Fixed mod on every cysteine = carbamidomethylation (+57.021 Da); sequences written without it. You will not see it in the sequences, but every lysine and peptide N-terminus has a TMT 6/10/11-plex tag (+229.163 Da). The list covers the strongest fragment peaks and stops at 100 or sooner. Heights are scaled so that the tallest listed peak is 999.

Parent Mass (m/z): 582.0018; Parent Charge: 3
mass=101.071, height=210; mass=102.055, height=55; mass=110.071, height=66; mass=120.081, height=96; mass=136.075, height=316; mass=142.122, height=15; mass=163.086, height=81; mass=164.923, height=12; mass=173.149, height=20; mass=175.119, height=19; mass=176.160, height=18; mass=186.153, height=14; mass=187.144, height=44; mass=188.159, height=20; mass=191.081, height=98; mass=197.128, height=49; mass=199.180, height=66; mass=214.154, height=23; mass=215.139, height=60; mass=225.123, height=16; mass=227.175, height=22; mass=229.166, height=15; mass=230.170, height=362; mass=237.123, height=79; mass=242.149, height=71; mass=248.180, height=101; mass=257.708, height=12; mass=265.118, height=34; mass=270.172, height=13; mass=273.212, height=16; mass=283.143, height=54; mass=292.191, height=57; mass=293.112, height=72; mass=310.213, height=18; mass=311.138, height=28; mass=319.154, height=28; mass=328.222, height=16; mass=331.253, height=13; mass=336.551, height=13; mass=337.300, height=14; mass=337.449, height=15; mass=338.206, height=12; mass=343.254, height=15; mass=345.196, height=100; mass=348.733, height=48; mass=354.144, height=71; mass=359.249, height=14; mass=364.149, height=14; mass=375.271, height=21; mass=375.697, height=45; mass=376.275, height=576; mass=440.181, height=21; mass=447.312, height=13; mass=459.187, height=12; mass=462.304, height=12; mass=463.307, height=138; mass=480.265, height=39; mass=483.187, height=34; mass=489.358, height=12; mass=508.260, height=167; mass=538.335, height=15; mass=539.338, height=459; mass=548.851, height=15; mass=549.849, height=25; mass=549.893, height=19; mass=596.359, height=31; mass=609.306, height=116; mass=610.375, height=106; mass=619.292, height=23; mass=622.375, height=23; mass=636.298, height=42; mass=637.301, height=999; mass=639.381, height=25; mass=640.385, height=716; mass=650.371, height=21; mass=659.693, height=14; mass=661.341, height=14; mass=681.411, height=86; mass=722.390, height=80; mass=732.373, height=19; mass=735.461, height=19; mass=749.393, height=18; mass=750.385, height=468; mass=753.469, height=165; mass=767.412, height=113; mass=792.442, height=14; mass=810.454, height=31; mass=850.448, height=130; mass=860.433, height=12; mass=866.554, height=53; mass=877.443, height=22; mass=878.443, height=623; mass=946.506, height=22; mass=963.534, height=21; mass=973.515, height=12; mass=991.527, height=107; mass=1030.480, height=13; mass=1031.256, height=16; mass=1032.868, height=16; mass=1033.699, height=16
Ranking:
1. DYELQLITYK - near certain, 99%
Formula: C76[13C]8H132N14[15N]2O23 | Theoretical neutral mass: 1742.9860 Da | Precursor mass error: -1.4 ppm | Intensity explained: 76% | Cleavages seen: 9 of 9 | Measured neutral mass: 1742.984 Da | Order not shown by the fragments: none
Fragment matches: y1 at 376.275, y2 at 539.338, y2++ at 270.172, y3 at 640.385, y4 at 753.469, y5 at 866.554, b1 at 345.196, b2 at 508.260, b3 at 637.301, b4 at 750.385, b5 at 878.443, b6 at 991.527, y1-NH3 at 359.249, y3-H2O at 622.375, y4-H2O at 735.461, b3-H2O at 619.292, b4-H2O at 732.373, b5-H2O at 860.433, b6-H2O at 973.515, a2 at 480.265, a3 at 609.306, a4 at 722.390, a5 at 850.448, a6 at 963.534, int(IT-CO) at 187.144, int(IT-H2O) at 197.128, int(LI-CO) at 199.180, int(LQ-CO) at 214.154, int(IT) at 215.139, int(LI) at 227.175, int(TY-CO) at 237.123, int(LQ) at 242.149, int(TY) at 265.118, int(YE) at 293.112, int(LIT-H2O) at 310.213, int(LIT) at 328.222, Q immonium at 101.071, E immonium at 102.055, Y immonium at 136.075, cleaved tag at 230.170

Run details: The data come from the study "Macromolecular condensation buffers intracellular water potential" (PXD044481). Source species: Mus musculus. The sample: material: primary lung fibroblasts; tmt channels: control, hypoosmotic, hyperosmotic, low temperature, high temperature (duplicates) mixed in one run. Digest: trypsin. These are HCD spectra acquired on Q Exactive.